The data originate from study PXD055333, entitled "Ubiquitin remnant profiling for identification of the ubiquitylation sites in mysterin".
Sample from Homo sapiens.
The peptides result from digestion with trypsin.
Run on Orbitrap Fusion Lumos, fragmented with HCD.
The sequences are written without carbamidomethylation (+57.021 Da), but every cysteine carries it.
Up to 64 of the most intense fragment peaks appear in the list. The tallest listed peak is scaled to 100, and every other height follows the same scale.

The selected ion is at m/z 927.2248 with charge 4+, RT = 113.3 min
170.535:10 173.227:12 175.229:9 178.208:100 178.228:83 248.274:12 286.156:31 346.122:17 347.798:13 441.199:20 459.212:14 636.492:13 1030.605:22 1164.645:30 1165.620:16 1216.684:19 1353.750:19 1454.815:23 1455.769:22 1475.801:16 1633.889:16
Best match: ESEILPEM[+15.9949]ASQFPEEILLASCVSVWK[+114.0429]TAAVLK
Estimated confidence: 50%
Not ruled out: ESEILPEM[+15.9949]ASQFPEEILLASCVSVWKTAAVLK[+114.0429] (confidence 10%); other (confidence 40%)
Localization is not certain.
Annotation for the first candidate: 1030.605 is y8; 1216.684 is y10; 1475.801 is y12; 1633.889 is y14; 1164.645 is y20^2; 346.122 is b3; 459.212 is b4; 441.199 is b4-H2O